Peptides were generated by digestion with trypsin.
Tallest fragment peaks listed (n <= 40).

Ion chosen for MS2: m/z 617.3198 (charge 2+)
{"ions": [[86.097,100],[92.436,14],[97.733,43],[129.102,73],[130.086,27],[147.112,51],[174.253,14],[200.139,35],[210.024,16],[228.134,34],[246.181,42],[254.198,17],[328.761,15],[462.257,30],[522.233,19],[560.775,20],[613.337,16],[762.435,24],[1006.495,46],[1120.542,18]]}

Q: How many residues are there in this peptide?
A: 11 amino acid residues.

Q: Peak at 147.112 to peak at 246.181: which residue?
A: The interval measures 99.069 and matches valine (V), residue mass 99.068.

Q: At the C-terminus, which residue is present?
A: Lysine, written K.

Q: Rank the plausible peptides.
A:
1) LNDETAKSEVK - 99%

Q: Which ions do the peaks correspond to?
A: y1 = 147.112; y2 = 246.181; y4 = 462.257; y7 = 762.435; y9 = 1006.495; y10 = 1120.542; y10^2+ = 560.775; b2 = 228.134; y1-H2O = 129.102; y1-NH3 = 130.086; a2 = 200.139; immonium L/I = 86.097

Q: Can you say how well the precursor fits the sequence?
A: Error in ppm: +0.2 (calculated m/z 617.3197).

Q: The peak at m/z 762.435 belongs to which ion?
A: m/z 762.435 is identified as y7, representing the last 7 residues (TAKSEVK), charge 1+.